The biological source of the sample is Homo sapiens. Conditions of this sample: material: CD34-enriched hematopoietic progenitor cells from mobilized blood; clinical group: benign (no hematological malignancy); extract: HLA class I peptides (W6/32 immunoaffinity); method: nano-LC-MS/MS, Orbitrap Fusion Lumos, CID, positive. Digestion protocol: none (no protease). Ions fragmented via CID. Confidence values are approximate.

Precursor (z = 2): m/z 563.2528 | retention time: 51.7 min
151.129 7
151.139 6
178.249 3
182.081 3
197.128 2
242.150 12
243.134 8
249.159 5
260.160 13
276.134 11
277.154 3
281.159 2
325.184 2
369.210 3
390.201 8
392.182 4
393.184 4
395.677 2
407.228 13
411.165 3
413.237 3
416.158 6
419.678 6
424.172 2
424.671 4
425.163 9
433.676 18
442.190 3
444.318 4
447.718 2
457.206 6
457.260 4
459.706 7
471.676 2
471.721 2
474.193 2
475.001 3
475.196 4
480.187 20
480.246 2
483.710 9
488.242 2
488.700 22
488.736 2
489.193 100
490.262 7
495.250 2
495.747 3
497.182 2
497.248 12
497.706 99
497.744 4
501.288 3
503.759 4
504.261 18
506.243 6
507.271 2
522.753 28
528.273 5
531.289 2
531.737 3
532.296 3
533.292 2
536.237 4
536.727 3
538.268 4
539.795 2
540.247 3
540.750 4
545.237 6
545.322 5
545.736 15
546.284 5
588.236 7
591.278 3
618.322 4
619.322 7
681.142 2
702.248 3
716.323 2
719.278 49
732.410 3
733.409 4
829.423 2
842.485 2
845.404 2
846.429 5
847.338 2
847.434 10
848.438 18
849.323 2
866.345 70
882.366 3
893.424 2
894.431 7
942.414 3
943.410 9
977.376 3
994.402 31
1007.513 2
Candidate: SRDDNMFQI
P(correct): 0.99
Molecular formula: C46H72N14O17S
Precursor mass error: -0.9 ppm
Intensity explained: 56%
Cleavages seen: 6 of 8
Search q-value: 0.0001
Measured neutral mass: 1124.491 Da
Annotation:
mz,ion
242.150,y2-H2O
243.134,y2-NH3
260.160,y2
276.134,int(FQ)
390.201,y3-NH3
407.228,y3
424.671,b7-H2O²⁺
425.163,b7-NH3²⁺
433.676,b7²⁺
474.193,b4
488.700,b8-H2O²⁺
489.193,b8-NH3²⁺
497.706,b8²⁺
538.268,y4
588.236,b5
702.248,b6-NH3
719.278,b6
849.323,b7-NH3
866.345,b7
882.366,y7
977.376,b8-NH3
994.402,b8